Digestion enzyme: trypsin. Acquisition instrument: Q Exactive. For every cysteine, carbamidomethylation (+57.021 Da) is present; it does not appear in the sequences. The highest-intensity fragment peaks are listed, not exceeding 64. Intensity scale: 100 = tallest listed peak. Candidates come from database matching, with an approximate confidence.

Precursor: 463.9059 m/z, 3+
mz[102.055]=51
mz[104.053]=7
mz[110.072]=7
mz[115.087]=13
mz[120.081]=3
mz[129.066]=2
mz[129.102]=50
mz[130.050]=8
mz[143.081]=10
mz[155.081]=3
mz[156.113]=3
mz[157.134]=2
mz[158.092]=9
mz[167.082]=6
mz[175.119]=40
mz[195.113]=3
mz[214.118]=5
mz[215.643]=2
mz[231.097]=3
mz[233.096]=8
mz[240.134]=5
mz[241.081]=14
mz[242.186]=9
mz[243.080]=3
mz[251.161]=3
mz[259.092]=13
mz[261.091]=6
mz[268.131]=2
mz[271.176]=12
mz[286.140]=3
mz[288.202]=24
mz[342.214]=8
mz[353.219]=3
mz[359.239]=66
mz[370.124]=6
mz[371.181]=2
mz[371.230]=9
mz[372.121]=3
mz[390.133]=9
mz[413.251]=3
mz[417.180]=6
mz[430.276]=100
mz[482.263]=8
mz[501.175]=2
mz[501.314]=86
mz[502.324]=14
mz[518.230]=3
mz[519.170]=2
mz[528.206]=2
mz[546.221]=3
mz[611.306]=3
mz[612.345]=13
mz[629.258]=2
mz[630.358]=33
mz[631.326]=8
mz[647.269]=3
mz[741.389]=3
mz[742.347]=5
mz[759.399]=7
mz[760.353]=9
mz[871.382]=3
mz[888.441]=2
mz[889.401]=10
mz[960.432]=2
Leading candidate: LKEMEEEAAALR
Reliability: 0.95
Other contenders: none found
Modifications: none
Molecular formula: C58H100N16O21S
Theoretical neutral mass: 1388.6970 Da
Backbone bonds with an ion: 10 of 11
Precursor neutral mass: 1388.696 Da
Residues whose order the peaks leave open: L1-K2
Identified fragments: 430.276 y(4), 501.314 y(5), 359.239 y(3), 102.055 imm E, 175.119 y(1), 630.358 y(6), 288.202 y(2), 241.081 EE-H2O internal, 259.092 EE internal, 115.087 AA-CO internal, 612.345 y(6)-H2O, 271.176 y(2)-NH3, 143.081 AA internal, 889.401 b(7), 371.230 b(3), 242.186 b(2), 760.353 b(6), 390.133 EME internal, 158.092 y(1)-NH3, 342.214 y(3)-NH3, 233.096 EM-CO internal, 104.053 imm M, 759.399 y(7), 261.091 EM internal, 214.118 AAA internal, 742.347 b(6)-H2O, 372.121 EME-H2O internal, 413.251 y(4)-NH3, 741.389 y(7)-H2O, 518.230 KEME internal, 243.080 EM-H2O internal, 871.382 b(7)-H2O, 231.097 EE-CO internal, 353.219 b(3)-H2O, 251.161 y(5)++, 888.441 y(8), 215.643 y(4)++, 960.432 b(8)